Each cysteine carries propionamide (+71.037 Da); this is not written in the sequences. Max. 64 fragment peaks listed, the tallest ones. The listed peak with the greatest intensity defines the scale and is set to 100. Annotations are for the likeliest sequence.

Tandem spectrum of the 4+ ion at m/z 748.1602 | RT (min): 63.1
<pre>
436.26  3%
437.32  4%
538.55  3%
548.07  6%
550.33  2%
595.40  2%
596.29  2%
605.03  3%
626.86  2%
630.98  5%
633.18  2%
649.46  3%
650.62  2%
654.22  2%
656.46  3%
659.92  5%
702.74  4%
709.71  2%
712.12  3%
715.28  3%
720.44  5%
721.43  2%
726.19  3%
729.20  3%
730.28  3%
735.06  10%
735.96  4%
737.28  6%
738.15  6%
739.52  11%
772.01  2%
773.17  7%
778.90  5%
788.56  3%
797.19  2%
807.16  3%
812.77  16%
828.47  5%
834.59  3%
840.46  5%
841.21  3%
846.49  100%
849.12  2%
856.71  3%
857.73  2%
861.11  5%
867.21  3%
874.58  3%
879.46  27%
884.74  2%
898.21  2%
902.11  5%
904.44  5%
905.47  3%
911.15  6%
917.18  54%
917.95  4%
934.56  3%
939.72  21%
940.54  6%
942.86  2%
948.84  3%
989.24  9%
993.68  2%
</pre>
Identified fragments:
656.46	b6
735.06	y21-18^3+ or y21-17^3+
812.77	y23^3+
846.49	y16^2+
874.58	y8
879.46	y25^3+
917.18	y26^3+
939.72	y18^2+
989.24	y19^2+
Match: QILVTTNDKVGEFANVTTALSDAKVNLK
Probability correct: 0.99
Next best: none close
Formula: C131H221N35O44 | Theoretical neutral mass: 2988.6132 Da | Share of listed intensity explained: 55% | Bonds covered: 8 of 27 | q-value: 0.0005 | Neutral mass: 2988.612 Da | Order not shown by the fragments: Q1-I2, V4-T5, N7-K9, G11-E12, F13-L20, S21-K28

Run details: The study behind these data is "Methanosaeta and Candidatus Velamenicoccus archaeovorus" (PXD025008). Conditions of this sample: run type: fraction series; organism: Methanosaeta and Candidatus Velamenicoccus archaeovorus (enrichment culture); material: cells; medium: methanogenic medium with limonene as carbon source; fraction: gel slice 10. The digest was prepared with trypsin. Recorded with CID fragmentation (instrument: LTQ Orbitrap Velos). MS2 resolution: low (0.5 m/z tolerance).